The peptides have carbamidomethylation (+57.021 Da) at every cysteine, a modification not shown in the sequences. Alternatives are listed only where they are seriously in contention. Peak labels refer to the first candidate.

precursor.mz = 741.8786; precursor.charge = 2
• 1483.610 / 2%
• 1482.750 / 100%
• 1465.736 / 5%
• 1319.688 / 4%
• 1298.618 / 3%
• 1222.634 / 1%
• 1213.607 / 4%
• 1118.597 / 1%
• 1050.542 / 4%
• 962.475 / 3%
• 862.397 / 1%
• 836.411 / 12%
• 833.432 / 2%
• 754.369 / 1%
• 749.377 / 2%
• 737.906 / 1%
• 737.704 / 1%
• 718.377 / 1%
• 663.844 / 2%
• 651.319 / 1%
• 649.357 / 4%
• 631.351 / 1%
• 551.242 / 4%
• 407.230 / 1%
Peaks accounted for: 833.432 y7, 962.475 y8 +E, 1222.634 y10 +LF, 1319.688 y11 +P, 1482.750 prec
Potential peptides:
  YPLFEGQETGK[hydroxyisobutyryl]K [0.20]
  YPLFEGQETGKK[hydroxyisobutyryl] [0.20]
The fragments leave the site open.

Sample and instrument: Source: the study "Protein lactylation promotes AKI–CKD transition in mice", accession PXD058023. Taxonomy: Mus musculus. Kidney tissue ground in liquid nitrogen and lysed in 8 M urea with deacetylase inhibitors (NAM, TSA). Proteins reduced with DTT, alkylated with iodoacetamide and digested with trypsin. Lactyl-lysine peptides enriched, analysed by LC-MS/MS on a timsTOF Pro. Experimental condition: material: kidney. Protease for the digest: trypsin. The measurements were made on timsTOF Pro. Charge deconvolution was applied to those fragments whose charge was readable.